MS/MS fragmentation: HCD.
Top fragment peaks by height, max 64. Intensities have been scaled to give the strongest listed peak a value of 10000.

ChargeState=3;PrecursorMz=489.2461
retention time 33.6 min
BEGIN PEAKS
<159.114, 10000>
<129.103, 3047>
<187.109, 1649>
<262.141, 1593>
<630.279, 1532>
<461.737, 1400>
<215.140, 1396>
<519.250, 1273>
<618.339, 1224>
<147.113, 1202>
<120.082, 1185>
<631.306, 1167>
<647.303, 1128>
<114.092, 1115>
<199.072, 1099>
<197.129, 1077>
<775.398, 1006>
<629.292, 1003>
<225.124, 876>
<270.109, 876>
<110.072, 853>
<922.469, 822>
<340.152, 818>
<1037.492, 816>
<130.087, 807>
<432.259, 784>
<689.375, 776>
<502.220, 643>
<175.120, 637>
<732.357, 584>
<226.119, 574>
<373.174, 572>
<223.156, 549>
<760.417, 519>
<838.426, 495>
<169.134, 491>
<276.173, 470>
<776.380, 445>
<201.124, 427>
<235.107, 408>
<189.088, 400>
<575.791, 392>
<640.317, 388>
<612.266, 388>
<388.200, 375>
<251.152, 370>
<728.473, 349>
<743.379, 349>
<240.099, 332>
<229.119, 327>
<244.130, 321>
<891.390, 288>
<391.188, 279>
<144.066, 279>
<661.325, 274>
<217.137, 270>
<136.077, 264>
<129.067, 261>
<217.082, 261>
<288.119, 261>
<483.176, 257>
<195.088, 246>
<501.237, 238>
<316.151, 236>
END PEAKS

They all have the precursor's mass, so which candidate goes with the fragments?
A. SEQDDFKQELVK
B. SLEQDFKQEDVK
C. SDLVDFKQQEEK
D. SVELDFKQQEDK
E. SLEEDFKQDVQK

D

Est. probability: 99%
Peak assignments:
  159.114 a_2
  129.103 y_1-H2O
  187.109 b_2
  262.141 y_2
  630.279 y_5-NH3
  461.737 y_7^2
  519.250 y_4
  147.113 y_1
  120.082 imm. F
  631.306 y_10-H2O^2
  647.303 y_5
  775.398 y_6
  629.292 y_5-H2O
  922.469 y_7
  1037.492 y_8
  130.087 y_1-NH3
  502.220 y_4-NH3
  373.174 y_3-H2O
  276.173 FK internal
  201.124 VE-CO internal
  575.791 y_9^2
  640.317 y_10^2
  388.200 y_6^2
  229.119 VE internal
  244.130 y_2-H2O
  391.188 y_3
  501.237 y_4-H2O
  316.151 b_3